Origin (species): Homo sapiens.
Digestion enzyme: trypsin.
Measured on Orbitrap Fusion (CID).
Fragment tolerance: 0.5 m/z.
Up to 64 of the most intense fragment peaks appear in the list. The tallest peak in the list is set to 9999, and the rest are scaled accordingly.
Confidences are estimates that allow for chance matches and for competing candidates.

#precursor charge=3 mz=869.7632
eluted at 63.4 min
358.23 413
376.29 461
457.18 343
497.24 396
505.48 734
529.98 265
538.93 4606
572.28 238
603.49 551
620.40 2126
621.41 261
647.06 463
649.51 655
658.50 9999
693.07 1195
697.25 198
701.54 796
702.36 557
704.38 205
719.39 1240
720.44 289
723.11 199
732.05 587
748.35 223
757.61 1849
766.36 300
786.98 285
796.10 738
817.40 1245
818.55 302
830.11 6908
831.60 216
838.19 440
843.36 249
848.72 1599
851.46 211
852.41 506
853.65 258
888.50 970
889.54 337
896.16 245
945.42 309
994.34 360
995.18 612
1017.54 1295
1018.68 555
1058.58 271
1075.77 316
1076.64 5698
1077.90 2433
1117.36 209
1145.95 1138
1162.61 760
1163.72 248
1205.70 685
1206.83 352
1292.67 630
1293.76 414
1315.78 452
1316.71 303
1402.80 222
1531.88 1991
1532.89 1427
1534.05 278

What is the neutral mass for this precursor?
2606.268 Da, which is the difference m/z − 1.00728 multiplied by 3.

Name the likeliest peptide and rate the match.
  [TMT6plex]-EETDIAEQK[Acetyl]SEPMEVDEK[TMT6plex] | 0.99

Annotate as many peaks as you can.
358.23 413 ?
376.29 461 y1
457.18 343 ?
497.24 396 ?
505.48 734 y2
529.98 265 ?
538.93 4606 y7++
572.28 238 ?
603.49 551 ?
620.40 2126 y3
621.41 261 y3 isotope
647.06 463 y9++
649.51 655 ?
658.50 9999 b9++
693.07 1195 b10-H2O++
697.25 198 ?
701.54 796 ?
702.36 557 ?
704.38 205 b4
719.39 1240 y4
720.44 289 y4 isotope
723.11 199 ?
732.05 587 y10++
748.35 223 ?
757.61 1849 b11-H2O++
766.36 300 b11++
786.98 285 ?
796.10 738 y11++
817.40 1245 b5
818.55 302 b5 isotope
830.11 6908 ?
831.60 216 ?
838.19 440 ?
843.36 249 ?
848.72 1599 y5
851.46 211 ?
852.41 506 ?
853.65 258 ?
888.50 970 b6
889.54 337 b6 isotope
896.16 245 y13++
945.42 309 ?
994.34 360 ?
995.18 612 ?
1017.54 1295 b7
1018.68 555 b7 isotope
1058.58 271 y7-H2O
1075.77 316 ?
1076.64 5698 y7
1077.90 2433 ?
1117.36 209 ?
1145.95 1138 ?
1162.61 760 ?
1163.72 248 ?
1205.70 685 y8
1206.83 352 y8 isotope
1292.67 630 y9
1293.76 414 y9 isotope
1315.78 452 b9
1316.71 303 b9 isotope
1402.80 222 b10
1531.88 1991 b11
1532.89 1427 b11 isotope
1534.05 278 ?

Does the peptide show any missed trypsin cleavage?
No.

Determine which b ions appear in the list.
b4, b5, b6, b7, b9, b10 and b11.